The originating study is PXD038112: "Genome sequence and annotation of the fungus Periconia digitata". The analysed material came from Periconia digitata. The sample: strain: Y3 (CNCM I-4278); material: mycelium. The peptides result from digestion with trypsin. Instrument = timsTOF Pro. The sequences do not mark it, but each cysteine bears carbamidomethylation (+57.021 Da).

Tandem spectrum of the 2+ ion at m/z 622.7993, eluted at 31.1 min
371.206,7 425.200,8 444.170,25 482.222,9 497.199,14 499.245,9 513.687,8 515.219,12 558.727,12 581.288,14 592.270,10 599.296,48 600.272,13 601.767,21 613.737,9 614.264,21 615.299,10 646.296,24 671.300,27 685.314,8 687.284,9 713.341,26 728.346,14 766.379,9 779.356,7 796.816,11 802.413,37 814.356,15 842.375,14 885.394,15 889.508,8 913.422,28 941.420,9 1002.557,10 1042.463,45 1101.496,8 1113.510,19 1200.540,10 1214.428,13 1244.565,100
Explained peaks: 646.296 [y7]; 599.296 [b6]; 728.346 [b7]; 842.375 [b9]; 913.422 [b10]; 1042.463 [b11]; 1113.510 [b12]; 499.245 [y6-H2O]; 425.200 [b4-H2O]; 482.222 [b5-H2O]; 581.288 [b6-H2O]
Best candidate: EVDVGVEGGAEAL 99%
PTMs: none
Molecular formula: C52H85N13O22
Calculated mass: 1243.5932 Da
Error: -7.4 ppm
Bond coverage: 6 of 12
Organism: Periconia digitata
Observed mass: 1243.584 Da
Termini: one end was not made by the enzyme
Order taken from the database: E1-V6